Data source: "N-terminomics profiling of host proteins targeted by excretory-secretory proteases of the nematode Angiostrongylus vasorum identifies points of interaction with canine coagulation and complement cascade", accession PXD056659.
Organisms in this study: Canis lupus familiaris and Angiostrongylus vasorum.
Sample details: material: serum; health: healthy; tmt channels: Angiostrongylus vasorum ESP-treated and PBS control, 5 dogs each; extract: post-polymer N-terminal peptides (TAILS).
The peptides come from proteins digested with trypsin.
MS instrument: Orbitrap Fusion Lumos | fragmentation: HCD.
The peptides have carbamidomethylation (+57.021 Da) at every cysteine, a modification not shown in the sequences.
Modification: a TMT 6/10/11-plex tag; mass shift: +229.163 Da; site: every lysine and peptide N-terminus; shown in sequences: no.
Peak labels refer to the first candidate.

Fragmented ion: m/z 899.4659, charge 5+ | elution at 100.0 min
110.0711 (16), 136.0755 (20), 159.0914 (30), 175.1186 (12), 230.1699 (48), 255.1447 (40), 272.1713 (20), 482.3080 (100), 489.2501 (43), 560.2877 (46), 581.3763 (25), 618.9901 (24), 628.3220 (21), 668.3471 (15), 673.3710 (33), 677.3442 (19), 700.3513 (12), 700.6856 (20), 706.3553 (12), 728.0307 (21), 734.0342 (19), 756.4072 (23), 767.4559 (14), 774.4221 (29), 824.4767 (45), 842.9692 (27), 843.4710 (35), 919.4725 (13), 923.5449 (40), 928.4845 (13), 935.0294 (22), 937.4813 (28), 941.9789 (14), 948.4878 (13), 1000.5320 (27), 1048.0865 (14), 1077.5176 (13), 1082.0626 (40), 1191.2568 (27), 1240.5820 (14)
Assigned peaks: 175.1186 [y1], 272.1713 [y2], 482.3080 [y4], 581.3763 [y5], 767.4559 [y6], 824.4767 [y7], 923.5449 [y8], 1000.5320 [y16^2+], 1082.0626 [y17^2+], 489.2501 [b3], 560.2877 [b4], 673.3710 [b5], 774.4221 [b6], 937.4813 [b7], 941.9789 [b13^2+], 628.3220 [b13^3+], 677.3442 [b14^3+], 706.3553 [b15^3+], 255.1447 [y2-17], 756.4072 [b6-18], 919.4725 [b7-18], 110.0711 [Imm-H], 136.0755 [Imm-Y], 159.0914 [Imm-W], 230.1699 [tag ion]
Suggested sequence: SGDAITYHCKSGFFSTIYGNKATCTDVGWVPLPR [99%]
Chemical formula: C194[13C]12H313N48[15N]3O57S2
Monoisotopic mass: 4492.2916 Da
Explained intensity: 72%
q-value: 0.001
Protein match: Complement factor H (CFH, A0A8C0S2A6)
Measured neutral mass: 4492.293 Da
Stretches of unproven order: S1-D3, H8-F13, T16-I17, G19-D26, P31-L32